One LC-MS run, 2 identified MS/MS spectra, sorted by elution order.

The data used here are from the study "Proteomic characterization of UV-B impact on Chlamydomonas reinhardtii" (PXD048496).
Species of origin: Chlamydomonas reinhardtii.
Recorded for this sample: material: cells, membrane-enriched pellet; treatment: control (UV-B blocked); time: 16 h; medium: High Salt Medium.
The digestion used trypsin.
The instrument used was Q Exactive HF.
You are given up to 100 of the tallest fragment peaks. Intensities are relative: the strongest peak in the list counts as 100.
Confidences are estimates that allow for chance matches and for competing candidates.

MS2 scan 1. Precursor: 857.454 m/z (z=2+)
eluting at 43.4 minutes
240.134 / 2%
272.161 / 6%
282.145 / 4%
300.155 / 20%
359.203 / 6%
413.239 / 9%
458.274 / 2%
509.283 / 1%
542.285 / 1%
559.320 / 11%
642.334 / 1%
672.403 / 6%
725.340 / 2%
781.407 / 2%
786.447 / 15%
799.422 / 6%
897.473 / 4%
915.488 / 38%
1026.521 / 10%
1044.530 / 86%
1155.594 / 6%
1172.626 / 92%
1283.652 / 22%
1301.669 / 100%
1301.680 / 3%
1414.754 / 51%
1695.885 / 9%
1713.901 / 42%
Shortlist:
1) [Formyl]-GTLLEKEENITVSPR, 85%
Intensity explained: 97%
Peaks accounted for: 272.16 is a3, 282.15 is b3-H2O, 300.16 is b3, 359.20 is y3, 413.24 is b4, 458.27 is y4, 542.29 is b5, 559.32 is y5, 642.33 is y11-H2O^2+, 672.40 is y6, 781.41 is b7-H2O, 786.45 is y7, 799.42 is b7, 897.47 is y8-H2O, 915.49 is y8, 1026.52 is y9-H2O, 1044.53 is y9, 1155.59 is b10, 1172.63 is y10, 1283.65 is y11-H2O, 1301.67 is y11, 1414.75 is y12, 1713.90 is prec

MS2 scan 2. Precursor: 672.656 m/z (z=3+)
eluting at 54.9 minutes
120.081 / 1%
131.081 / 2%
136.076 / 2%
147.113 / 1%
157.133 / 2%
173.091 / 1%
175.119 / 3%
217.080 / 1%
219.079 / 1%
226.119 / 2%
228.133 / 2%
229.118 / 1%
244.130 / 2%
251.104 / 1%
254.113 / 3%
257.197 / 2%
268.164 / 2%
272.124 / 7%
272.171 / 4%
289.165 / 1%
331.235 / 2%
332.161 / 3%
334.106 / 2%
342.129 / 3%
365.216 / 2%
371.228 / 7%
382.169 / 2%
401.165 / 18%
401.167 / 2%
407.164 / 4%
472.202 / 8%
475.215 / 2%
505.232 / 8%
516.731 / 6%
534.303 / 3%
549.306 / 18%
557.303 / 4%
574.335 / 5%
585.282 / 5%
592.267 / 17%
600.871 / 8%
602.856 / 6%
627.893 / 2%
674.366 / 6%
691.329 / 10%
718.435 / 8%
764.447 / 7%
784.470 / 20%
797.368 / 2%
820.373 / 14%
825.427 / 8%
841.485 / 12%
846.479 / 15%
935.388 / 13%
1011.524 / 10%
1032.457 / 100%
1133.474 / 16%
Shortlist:
1) [Formyl]-GSVEAIVQATPDEVSSENR, 90%
Intensity explained: 47%
Peaks accounted for: 173.09 is int AT, 175.12 is y1, 217.08 is int SE, 228.13 is int VQ, 229.12 is int VE, 244.13 is a3, 254.11 is b3-H2O, 272.12 is b3, 289.17 is y2, 342.13 is int PDE, 401.17 is b4, 472.20 is b5, 505.23 is y4, 516.73 is y9^2+, 585.28 is b6, 592.27 is y5, 691.33 is y6, 820.37 is y7, 1032.46 is y9